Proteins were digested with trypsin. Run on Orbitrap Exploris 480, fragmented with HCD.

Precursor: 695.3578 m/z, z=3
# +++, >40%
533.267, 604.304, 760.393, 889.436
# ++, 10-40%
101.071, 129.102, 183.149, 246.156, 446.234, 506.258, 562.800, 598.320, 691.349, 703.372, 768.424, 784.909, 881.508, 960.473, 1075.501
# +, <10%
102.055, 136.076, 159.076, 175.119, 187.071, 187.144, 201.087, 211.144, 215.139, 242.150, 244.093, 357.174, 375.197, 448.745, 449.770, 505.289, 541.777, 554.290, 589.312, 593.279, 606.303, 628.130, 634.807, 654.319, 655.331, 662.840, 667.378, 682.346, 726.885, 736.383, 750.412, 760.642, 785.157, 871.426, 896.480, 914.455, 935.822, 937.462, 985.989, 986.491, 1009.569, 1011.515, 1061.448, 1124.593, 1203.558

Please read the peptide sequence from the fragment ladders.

Precursor m/z 695.3578 at 3+ works out to 2083.052 Da neutral mass.

y ladder as read from the C-terminus, with water plus a proton (19.018) as the base:
y1 175.119: +156.101 = R
y2 246.156: +71.037 = A
y3 375.197: +129.041 = E
y4 446.234: +71.037 = A
y5 533.267: +87.033 = S
y6 604.304: +71.037 = A
y7 703.372: +99.068 = V
y8 760.393: +57.021 = G
y9 889.436: +129.043 = E
y10 960.473: +71.037 = A
y11 1075.501: +115.028 = D
y12 1203.558: +128.057 = Q
Between the last y ion and the whole peptide (MH+): 880.50 = a gap that this step does not resolve

The b series goes from the N-terminus, and its starting value is a proton (1.007):
b2 211.144: +210.137 = a gap that may be L/I + P (this step gives no order)
b(n) 667.378: +456.234 = a gap that this step does not resolve
b(n) 768.424: +101.046 = T
b(n) 881.508: +113.084 = L/I
b(n) 1009.569: +128.061 = Q
b(n) 1124.593: +115.024 = D

Reading, N- to C-terminus: (210.137 Da)(456.234 Da)TLQDAEGVASAEAR (unresolved stretches are given as masses). Read L as L or I.

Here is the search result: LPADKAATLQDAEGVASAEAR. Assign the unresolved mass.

LP weighs 210.137, for the gap of 210.137.
ADKAA weighs 456.233, for the gap of 456.234.
Peptide mass: 2083.055 Da (calculated).

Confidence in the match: secure, 99%
Matched peaks: 760.39 (y8); 604.30 (y6); 889.44 (y9); 533.27 (y5); 1075.50 (y11); 562.80 (b11++); 960.47 (y10); 703.37 (y7); 246.16 (y2); 101.07 (immonium Q); 691.35 (b14++); 768.42 (b8); 881.51 (b9); 598.32 (b12++); 183.15 (a2); 446.23 (y4); 102.06 (immonium E); 986.49 (y20++ iso1); 211.14 (b2); 662.84 (b13++); 187.07 (int. AD); 667.38 (b7); 175.12 (y1); 244.09 (int. QD); 937.46 (y19++); 1124.59 (b11); 554.29 (b11-NH3++); 1009.57 (b10); 985.99 (y20++); 242.15 (int. LQ); 1203.56 (y12); 589.31 (b12-H2O++); 201.09 (int. AE); 505.29 (b10++); 871.43 (y9-H2O); 159.08 (int. AS); 750.41 (b8-H2O); 682.35 (b14-H2O++); 375.20 (y3); 187.14 (int. TL-CO); 357.17 (int. LQD); 215.14 (int. TL); 593.28 (y12-H2O++)